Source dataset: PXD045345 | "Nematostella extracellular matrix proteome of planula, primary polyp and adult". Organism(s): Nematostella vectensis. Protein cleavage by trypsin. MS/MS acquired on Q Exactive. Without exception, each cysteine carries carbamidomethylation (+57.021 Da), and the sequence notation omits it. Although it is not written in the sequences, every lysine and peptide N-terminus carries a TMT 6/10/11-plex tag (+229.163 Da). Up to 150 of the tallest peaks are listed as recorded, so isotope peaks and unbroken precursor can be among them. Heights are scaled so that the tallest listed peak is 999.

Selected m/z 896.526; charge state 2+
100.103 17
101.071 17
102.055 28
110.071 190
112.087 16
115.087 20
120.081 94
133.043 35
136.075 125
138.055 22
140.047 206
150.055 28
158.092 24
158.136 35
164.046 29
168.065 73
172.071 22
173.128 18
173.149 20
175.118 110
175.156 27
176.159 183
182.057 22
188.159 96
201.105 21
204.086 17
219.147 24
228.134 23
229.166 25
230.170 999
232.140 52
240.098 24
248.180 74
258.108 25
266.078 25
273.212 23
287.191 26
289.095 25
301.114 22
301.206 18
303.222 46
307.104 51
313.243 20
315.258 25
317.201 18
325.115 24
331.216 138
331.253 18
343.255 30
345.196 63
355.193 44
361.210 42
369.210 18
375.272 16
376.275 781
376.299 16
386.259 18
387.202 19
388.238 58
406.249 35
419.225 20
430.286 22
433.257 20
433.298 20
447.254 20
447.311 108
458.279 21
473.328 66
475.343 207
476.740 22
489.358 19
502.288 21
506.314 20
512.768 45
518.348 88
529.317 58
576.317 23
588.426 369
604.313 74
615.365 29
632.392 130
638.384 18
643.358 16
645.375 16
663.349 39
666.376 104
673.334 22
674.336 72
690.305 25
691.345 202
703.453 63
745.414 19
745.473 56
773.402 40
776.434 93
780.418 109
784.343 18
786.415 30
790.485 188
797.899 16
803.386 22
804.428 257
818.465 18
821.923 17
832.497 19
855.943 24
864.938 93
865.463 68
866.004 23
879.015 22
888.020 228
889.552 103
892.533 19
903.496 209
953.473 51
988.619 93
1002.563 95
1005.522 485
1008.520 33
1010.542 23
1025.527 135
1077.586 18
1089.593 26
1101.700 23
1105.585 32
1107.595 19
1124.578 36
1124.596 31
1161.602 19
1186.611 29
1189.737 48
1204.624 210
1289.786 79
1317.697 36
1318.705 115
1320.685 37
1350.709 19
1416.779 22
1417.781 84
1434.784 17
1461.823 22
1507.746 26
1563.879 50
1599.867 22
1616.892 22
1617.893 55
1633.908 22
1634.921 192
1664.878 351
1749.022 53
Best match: TGDTSIVVSDIVK (prob. 99%)
Modified residues: only the fixed ones
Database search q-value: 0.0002
Protein: PDZ domain-containing protein (NEMVEDRAFT_v1g102827, A7S3A0)
Position in protein: 28-40
Organism: Nematostella vectensis
Observed mass: 1791.037 Da
Explained peaks: {"230.170": "cleaved tag", "376.275": "y1+", "588.426": "y3+", "804.428": "b6+", "1204.624": "b10+", "903.496": "b7+", "475.343": "y2+", "691.345": "b5+", "790.485": "y5+", "331.216": "b1+", "889.552": "y6+", "1002.563": "b8+", "776.434": "a6+", "988.619": "y7+", "1289.786": "y10+", "604.313": "b4+", "703.453": "y4+", "388.238": "b2+", "303.222": "a1+", "663.349": "a5+", "1317.697": "b11+", "786.415": "b6-H2O+", "1186.611": "b10-H2O+", "1089.593": "b9+", "576.317": "a4+", "1101.700": "y8+", "673.334": "b5-H2O+", "1416.779": "b12+", "1461.823": "y12+"}